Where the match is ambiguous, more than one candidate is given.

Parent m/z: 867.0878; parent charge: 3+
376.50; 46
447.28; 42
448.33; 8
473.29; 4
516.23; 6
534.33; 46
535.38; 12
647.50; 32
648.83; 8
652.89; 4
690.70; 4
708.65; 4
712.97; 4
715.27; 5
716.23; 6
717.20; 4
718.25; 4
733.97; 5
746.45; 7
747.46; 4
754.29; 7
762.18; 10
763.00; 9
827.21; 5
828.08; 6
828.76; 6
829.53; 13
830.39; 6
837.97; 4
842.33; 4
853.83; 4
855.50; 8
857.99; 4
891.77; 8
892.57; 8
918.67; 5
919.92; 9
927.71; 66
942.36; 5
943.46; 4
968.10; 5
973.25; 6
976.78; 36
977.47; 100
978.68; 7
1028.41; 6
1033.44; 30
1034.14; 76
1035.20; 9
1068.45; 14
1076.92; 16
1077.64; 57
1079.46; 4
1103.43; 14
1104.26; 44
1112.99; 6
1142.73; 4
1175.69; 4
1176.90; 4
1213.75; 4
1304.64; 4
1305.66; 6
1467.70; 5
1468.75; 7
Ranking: {"(+229.16)-C(+57.02)C(+57.02)YDSLFEYGEEAVLSAK(+229.16)": 0.99}
Molecular formula: C109[13C]8H177N23[15N]2O37S2
Monoisotopic mass: 2598.2388 Da
Precursor error: +1.1 ppm
Backbone bonds with an ion: 9 of 17
Protein match: Glycerol dehydrogenase (PAPYR_6299, A0ABQ8UFL2)
Stretches of unproven order: C1-L6, G10-A13
Fragment annotation:
y1	376.50
y2	447.28
y3	534.33
y4	647.50
y5	746.45
y10(2+)	648.83
y11(2+)	712.97
b6	1028.41
b7	1175.69
b8	1304.64
b9	1467.70
b13(2+)	927.71
b14(2+)	976.78
b15(2+)	1033.44
b16(2+)	1076.92
b17-H2O(2+)	1103.43
b16-H2O(2+) or b16-NH3(2+)	1068.45
y2 iso1	448.33
y3 iso1	535.38
y5 iso1	747.46

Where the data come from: Taxonomy: Paratrimastix pyriformis. Recorded for this sample: material: cells; tmt channels: differential centrifugation subcellular fractions (LOPIT). The sample was digested using trypsin. The peptide ions were fragmented by CID; the mass spectrometer was Orbitrap Fusion. Fragment m/z values are accurate only to about 0.5.